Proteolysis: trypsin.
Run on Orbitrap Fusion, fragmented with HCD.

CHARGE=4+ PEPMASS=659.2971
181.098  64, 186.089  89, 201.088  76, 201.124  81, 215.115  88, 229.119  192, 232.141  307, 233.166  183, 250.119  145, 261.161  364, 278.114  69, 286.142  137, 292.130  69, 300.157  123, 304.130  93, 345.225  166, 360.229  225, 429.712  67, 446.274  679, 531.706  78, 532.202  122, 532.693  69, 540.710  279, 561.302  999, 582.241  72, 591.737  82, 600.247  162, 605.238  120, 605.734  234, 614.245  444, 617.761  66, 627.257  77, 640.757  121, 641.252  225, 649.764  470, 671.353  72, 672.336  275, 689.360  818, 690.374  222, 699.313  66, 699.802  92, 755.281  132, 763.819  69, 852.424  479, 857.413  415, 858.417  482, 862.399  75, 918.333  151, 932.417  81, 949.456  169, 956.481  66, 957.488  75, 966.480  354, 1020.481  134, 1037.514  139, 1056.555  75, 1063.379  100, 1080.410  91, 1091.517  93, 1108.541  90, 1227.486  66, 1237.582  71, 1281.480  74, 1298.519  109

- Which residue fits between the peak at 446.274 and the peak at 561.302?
  The residue mass of aspartate (D) is 115.027, which matches the gap of 115.028.

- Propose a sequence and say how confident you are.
  QM[Oxidation]REM[Oxidation]EENFAVEAANYQDTIGR (99%)

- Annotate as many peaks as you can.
  186.089 is internal AN; 201.088 is internal EA; 201.124 is internal VE-CO; 215.115 is y2-NH3; 229.119 is internal VE; 232.141 is y2; 250.119 is internal NY-CO; 278.114 is internal NY; 292.130 is internal YQ; 300.157 is internal AVE; 345.225 is y3; 446.274 is y4; 531.706 is b8-H2O²⁺; 532.202 is b8-NH3²⁺; 540.710 is b8²⁺; 561.302 is y5; 605.238 is b9-H2O²⁺; 605.734 is b9-NH3²⁺; 614.245 is b9²⁺; 640.757 is b10-H2O²⁺; 641.252 is b10-NH3²⁺; 649.764 is b10²⁺; 671.353 is y6-H2O; 672.336 is y6-NH3; 689.360 is y6; 763.819 is b12²⁺; 852.424 is y7; 1020.481 is y9-NH3; 1037.514 is y9; 1063.379 is b8-NH3; 1080.410 is b8; 1091.517 is y10-NH3; 1108.541 is y10; 1227.486 is b9; 1237.582 is y11; 1298.519 is b10

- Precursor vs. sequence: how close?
  Taking 659.2944 as the calculated m/z, the error equals +4.0 ppm.

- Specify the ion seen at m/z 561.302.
  The ion y5 gives the peak at m/z 561.302; it corresponds to the last 5 residues (DTIGR), charge 1+.